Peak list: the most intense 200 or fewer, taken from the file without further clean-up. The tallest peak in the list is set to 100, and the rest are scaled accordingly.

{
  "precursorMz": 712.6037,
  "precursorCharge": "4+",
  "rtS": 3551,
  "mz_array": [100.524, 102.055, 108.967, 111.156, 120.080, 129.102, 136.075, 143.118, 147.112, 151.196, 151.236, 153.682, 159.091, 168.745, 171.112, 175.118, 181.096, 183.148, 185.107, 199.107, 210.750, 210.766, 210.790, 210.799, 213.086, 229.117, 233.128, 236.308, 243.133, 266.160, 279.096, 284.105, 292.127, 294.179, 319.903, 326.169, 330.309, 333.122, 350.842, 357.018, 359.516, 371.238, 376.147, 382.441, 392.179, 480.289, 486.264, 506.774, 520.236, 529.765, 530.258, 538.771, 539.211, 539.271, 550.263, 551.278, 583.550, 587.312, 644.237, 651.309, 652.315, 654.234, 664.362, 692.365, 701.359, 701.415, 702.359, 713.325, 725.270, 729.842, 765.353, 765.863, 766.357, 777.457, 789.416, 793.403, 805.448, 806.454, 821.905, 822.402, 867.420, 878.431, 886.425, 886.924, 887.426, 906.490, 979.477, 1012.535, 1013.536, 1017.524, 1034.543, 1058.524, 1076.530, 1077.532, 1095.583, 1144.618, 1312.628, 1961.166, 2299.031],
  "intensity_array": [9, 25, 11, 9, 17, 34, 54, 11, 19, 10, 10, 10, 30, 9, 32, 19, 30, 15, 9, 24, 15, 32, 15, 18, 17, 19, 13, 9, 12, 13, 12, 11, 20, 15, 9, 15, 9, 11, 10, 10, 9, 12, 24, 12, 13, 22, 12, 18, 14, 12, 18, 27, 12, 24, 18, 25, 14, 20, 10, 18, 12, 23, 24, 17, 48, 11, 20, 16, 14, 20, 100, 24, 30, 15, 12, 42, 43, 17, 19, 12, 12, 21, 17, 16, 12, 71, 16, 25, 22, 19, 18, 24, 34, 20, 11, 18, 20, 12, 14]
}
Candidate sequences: {"KHTLPDLPYDYDALEPTINTDIM(ox)R": "99%"}
Cleavages seen: 13 of 23 | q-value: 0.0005 | From protein: Superoxide dismutase (LOC116292528, A0A6P8HSS1) | Peptide ends: one end was not made by the enzyme
Peak assignments: 102.06 is E immonium, 136.08 is Y immonium, 175.12 is y1, 266.16 is b2, 326.17 is int. LPD, 371.24 is y3-CH4SO, 376.15 is int. PYD, 480.29 is b4, 486.26 is y4-CH4SO, 506.77 is y9-CH4SO++, 529.77 is y9-H2O++, 530.26 is y9-NH3++, 538.77 is y9++, 539.21 is int. PYDY, 539.27 is y9++ iso1, 550.26 is y4, 587.31 is y5-CH4SO, 651.31 is y5, 652.32 is y5 iso1, 654.23 is int. PYDYD, 692.37 is b6, 725.27 is int. PYDYDA, 729.84 is b12++, 765.35 is y6, 766.36 is y6 iso1, 777.46 is a7, 805.45 is b7, 806.45 is b7 iso1, 821.91 is b14++, 822.40 is b14++ iso1, 878.43 is y7, 886.43 is b15++, 886.92 is b15++ iso1, 887.43 is b15++ iso2, 979.48 is y8, 1012.54 is y9-CH4SO, 1013.54 is y9-CH4SO iso1, 1058.52 is y9-H2O, 1076.53 is y9, 1077.53 is y9 iso1

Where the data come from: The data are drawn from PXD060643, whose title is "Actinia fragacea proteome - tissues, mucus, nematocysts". Taxon: Actinia fragacea. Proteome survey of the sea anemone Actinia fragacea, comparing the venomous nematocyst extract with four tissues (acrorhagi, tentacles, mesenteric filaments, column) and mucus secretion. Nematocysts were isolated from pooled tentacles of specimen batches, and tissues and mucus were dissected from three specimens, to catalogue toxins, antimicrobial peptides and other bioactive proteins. Sample conditions: extract: SDT buffer protein extract, trypsin digest. Protease for the digest: trypsin. MS used: Q Exactive HF.